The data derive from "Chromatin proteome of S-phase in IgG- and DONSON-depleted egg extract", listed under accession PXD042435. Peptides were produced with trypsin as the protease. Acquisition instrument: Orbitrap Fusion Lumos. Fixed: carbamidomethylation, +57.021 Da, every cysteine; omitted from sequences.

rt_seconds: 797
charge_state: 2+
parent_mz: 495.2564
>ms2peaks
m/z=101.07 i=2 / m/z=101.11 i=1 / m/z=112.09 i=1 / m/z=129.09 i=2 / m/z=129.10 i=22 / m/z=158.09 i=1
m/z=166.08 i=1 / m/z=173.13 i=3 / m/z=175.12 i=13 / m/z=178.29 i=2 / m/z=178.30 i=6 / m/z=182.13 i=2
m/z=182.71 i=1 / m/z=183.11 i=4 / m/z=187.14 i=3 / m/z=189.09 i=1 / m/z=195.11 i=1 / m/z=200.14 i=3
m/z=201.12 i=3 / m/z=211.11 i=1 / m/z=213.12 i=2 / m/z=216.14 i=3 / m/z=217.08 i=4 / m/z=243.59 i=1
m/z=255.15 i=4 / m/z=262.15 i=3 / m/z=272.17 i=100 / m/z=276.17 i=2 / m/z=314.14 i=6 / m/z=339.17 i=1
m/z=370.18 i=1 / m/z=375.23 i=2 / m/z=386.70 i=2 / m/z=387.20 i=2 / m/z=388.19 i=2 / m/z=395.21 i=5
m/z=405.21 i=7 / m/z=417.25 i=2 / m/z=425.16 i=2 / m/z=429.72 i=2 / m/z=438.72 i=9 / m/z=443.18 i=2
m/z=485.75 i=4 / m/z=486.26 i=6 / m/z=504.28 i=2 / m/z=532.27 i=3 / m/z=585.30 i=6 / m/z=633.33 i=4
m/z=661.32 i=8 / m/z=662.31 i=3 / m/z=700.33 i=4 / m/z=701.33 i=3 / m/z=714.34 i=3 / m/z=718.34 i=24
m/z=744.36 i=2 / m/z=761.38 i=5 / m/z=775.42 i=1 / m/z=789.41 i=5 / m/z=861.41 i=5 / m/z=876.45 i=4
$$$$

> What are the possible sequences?
* KFEPTDPR (prob. 0.99)

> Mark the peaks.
[(175.12, "y1 +R"), (272.17, "y2 +P"), (387.20, "y3 +D"), (585.30, "y5 +PT"), (714.34, "y6 +E"), (861.41, "y7 +F"), (276.17, "b2 +KF"), (405.21, "b3 +E"), (718.34, "b6 +PTD"), (158.09, "y1-NH3"), (255.15, "y2-NH3"), (370.18, "y3-NH3"), (388.19, "b3-NH3"), (700.33, "b6-H2O"), (101.11, "a1"), (486.26, "prec-H2O²⁺"), (189.09, "internal TD-CO"), (217.08, "internal TD"), (314.14, "internal PTD"), (443.18, "internal EPTD"), (112.09, "imm. R-NH3")]

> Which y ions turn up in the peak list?
y1, y2, y3, y5, y6 and y7.